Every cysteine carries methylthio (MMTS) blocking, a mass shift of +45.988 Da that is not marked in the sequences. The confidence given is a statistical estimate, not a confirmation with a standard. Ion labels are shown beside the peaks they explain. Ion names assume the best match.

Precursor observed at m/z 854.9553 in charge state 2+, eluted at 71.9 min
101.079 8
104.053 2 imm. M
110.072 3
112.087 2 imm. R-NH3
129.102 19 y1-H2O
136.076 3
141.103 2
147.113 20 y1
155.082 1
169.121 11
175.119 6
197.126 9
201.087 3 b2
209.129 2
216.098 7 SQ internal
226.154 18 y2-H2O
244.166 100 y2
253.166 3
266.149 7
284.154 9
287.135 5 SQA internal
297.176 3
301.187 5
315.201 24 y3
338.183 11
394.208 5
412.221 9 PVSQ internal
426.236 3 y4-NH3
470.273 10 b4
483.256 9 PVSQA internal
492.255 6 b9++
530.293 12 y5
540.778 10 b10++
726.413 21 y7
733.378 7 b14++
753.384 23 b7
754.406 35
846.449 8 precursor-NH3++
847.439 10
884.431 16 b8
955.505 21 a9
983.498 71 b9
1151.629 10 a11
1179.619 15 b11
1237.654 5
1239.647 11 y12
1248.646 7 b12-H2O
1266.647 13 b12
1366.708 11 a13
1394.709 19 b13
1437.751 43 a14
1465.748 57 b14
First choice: AELRPADMVPVSQAPK
Certainty: secure
Other contenders: -
PTMs: none | Chemical formula: C74H125N21O23S | Precursor error: -1.0 ppm | Intensity explained: 82% | Bond coverage: 11 of 15 | Precursor neutral mass: 1707.896 Da | Order not fixed by the main ion series: A1-E2, L3-R4, P5-D7

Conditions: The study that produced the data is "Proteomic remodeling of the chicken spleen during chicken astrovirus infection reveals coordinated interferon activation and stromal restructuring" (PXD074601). Organism: Gallus gallus. The study asks how chicken astrovirus infection, linked to white chick syndrome, changes the spleen proteome. Twenty-one-day-old specific-pathogen-free White Leghorn chickens were orally infected with the virus or given PBS, and spleens taken 4 days later were compared by label-free quantitative proteomics and integrated with earlier RNA-seq data. Experimental condition: strain: specific-pathogen-free White Leghorn; material: spleen; time: 4 days post-infection. Digestion was done with trypsin. Instrument | Q Exactive.